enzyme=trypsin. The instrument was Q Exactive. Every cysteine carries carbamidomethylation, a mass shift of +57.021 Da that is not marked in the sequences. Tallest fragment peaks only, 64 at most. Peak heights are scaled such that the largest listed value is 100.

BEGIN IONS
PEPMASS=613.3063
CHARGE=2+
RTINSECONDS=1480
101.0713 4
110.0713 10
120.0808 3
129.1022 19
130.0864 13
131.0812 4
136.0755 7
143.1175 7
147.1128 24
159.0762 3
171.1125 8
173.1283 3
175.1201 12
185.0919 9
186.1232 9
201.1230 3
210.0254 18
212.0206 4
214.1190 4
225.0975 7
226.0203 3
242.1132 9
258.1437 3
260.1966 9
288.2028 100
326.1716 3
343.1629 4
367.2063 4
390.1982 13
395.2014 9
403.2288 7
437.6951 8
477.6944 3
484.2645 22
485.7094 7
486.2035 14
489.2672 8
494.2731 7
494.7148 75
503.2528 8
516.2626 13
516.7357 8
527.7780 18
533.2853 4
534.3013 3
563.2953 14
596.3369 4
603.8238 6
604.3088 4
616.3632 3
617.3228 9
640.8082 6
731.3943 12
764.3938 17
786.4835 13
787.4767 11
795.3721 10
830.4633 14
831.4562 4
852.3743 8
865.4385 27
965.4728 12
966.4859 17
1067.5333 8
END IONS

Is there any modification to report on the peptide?
The answer is no.

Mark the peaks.
imm(Q) 101.0713; imm(F) 120.0808; y1-H2O+ 129.1022; y1-NH3+ 130.0864; a2+ 131.0812; y1+ 147.1128; b2+ 159.0762; b3-H2O+ 242.1132; y2-H2O+ 258.1437; b4-H2O+ 343.1629; y3+ 390.1982; y4+ 489.2672; y5+ 617.3228; y6+ 764.3938; y7+ 865.4385; y8+ 966.4859; y9+ 1067.5333

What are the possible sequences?
GTTTTFQVNEK
Probability correct: 0.99

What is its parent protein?
Lipoyl synthase, apicoplast (lipA, Q86G50), residues 531 to 541.